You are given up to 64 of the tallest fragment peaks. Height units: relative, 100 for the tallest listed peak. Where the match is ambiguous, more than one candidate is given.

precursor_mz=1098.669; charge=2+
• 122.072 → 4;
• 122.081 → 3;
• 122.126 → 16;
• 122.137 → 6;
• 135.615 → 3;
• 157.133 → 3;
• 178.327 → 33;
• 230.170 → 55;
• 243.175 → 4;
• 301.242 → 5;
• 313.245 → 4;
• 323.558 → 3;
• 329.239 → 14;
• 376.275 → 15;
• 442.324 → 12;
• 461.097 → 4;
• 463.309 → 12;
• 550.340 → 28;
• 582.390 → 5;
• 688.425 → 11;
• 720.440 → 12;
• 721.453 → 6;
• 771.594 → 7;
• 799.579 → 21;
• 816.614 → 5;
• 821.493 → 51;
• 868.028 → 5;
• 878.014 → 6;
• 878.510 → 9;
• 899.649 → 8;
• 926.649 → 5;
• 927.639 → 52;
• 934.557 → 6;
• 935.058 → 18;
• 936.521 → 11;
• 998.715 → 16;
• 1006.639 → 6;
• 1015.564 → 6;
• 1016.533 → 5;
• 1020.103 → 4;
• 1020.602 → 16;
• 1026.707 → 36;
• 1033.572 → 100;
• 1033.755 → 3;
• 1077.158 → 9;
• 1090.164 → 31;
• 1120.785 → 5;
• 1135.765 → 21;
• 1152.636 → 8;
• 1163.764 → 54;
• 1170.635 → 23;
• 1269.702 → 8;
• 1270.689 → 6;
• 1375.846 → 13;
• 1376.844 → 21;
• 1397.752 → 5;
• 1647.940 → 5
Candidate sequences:
#1 (tmt)-VLK(tmt)QVHPDTGISSK(tmt) - 99%
Modifications: a TMT 6/10/11-plex tag on the N-terminus, a TMT 6/10/11-plex tag on K3 and a TMT 6/10/11-plex tag on K14; Chemical formula: C90[13C]12H173N22[15N]3O27; Share of listed intensity explained: 79%; Bond coverage: 12 of 13; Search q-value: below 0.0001; Neutral mass: 2195.323 Da; Order not shown by the fragments: G10-I11
Matched peaks: 376.275 y1 | 463.309 y2 | 550.340 y3 | 720.440 y5 | 821.493 y6 | 936.521 y7 | 1033.572 y8 | 1170.635 y9 | 1269.702 y10 | 1397.752 y11 | 878.014 y12(2+) | 934.557 y13(2+) | 329.239 b1 | 442.324 b2 | 799.579 b3 | 927.639 b4 | 1026.707 b5 | 1163.764 b6 | 1375.846 b8 | 688.425 b8(2+) | 1015.564 y8-H2O | 1016.533 y8-NH3 | 1152.636 y9-H2O | 301.242 a1 | 771.594 a3 | 899.649 a4 | 998.715 a5 | 1135.765 a6 | 1090.164 precursor-NH3(2+) | 230.170 cleaved tag | 878.510 y12(2+) M+1 | 1376.844 b8 M+1

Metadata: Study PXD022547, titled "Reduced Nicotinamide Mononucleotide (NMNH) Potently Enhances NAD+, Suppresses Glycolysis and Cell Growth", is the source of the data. This sample is of Homo sapiens origin. The sample: material: cultured cells. Peptides were generated by digestion with trypsin. Spectra were recorded on Orbitrap Fusion Lumos using HCD fragmentation.